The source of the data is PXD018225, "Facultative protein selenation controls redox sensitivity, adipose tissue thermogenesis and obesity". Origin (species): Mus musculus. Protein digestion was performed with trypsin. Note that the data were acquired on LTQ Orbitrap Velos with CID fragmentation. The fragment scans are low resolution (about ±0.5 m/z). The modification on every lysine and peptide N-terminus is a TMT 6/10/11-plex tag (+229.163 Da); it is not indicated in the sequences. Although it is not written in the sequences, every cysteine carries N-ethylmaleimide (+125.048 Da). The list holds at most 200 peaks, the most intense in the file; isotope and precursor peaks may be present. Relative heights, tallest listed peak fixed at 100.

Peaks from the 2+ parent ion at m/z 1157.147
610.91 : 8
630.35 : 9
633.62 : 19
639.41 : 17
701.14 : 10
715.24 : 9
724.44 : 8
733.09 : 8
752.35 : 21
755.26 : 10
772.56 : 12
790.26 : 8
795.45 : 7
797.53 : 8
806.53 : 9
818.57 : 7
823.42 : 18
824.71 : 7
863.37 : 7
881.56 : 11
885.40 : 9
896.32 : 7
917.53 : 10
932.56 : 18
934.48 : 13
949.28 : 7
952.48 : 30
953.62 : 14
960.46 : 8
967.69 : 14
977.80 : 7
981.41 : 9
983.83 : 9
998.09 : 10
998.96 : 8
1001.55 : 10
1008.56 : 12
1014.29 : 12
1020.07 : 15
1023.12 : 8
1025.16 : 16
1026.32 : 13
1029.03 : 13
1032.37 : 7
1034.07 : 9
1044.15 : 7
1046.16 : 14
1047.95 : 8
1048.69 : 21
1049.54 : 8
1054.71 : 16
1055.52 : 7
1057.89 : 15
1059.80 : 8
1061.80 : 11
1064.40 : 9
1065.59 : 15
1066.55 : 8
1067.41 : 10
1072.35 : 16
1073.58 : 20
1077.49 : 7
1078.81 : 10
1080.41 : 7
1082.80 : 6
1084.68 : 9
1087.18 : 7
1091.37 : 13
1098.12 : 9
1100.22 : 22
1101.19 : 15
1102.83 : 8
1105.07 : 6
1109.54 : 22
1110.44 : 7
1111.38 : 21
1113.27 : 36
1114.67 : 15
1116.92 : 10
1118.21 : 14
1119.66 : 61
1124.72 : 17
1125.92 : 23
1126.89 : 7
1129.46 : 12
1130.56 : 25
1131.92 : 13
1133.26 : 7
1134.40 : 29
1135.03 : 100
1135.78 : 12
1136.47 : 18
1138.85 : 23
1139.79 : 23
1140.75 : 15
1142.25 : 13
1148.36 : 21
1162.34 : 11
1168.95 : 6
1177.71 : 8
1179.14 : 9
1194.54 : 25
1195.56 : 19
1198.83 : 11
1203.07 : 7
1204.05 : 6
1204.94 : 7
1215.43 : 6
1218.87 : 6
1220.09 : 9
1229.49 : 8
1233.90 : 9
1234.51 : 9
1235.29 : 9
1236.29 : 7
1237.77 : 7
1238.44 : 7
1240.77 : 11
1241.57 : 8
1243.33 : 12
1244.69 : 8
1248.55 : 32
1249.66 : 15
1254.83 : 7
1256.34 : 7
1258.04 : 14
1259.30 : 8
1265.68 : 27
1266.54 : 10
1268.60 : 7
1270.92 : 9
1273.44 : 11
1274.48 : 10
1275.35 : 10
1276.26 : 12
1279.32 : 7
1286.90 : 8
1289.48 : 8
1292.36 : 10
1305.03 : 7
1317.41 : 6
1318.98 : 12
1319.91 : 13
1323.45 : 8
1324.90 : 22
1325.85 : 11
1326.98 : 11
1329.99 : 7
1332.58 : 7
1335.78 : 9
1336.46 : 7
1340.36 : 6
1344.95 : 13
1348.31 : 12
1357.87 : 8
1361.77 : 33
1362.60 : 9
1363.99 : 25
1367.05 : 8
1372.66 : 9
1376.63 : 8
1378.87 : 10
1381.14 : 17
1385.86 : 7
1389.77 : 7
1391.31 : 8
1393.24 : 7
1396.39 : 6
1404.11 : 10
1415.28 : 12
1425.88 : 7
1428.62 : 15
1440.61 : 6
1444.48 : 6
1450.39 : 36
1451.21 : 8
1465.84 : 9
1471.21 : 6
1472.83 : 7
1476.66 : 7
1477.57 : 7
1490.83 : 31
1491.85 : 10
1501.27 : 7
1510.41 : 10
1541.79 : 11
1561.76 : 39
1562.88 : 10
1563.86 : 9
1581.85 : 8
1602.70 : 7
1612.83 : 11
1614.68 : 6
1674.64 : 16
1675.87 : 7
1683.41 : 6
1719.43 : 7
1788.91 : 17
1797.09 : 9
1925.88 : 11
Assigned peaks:
| m/z | ion |
|---|---|
| 630.35 | y5+ |
| 1048.69 | y9+ |
| 1119.66 | y10+ |
| 1248.55 | y11+ |
| 1361.77 | y12+ |
| 1490.83 | y13+ |
| 1561.76 | y14+ |
| 1788.91 | y16+ |
| 639.41 | b4+ |
| 752.35 | b5+ |
| 823.42 | b6+ |
| 952.48 | b7+ |
| 1065.59 | b8+ |
| 1194.54 | b9+ |
| 1265.68 | b10+ |
| 1428.62 | b11+ |
| 1541.79 | b12+ |
| 1612.83 | b13+ |
| 1472.83 | y13-H2O+ |
| 934.48 | b7-H2O+ |
| 724.44 | a5+ |
| 795.45 | a6+ |
| 772.56 | y7+ or y14-H2O++ |
| 1148.36 | parent-H2O++ |
| 953.62 | b7+ isotope |
| 1049.54 | y9+ isotope |
| 1066.55 | b8+ isotope |
| 1195.56 | b9+ isotope |
| 1249.66 | y11+ isotope |
| 1266.54 | b10+ isotope |
| 1362.60 | y12+ isotope |
| 1491.85 | y13+ isotope |
| 1562.88 | y14+ isotope |
Peptide call: ASHNLAELEAYLAALTQLR
Reliability: 0.99
Modifications: only the fixed ones
Matched intensity: 24%
Cleavages seen: 12 of 18
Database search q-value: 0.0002
Protein's organism: Mus musculus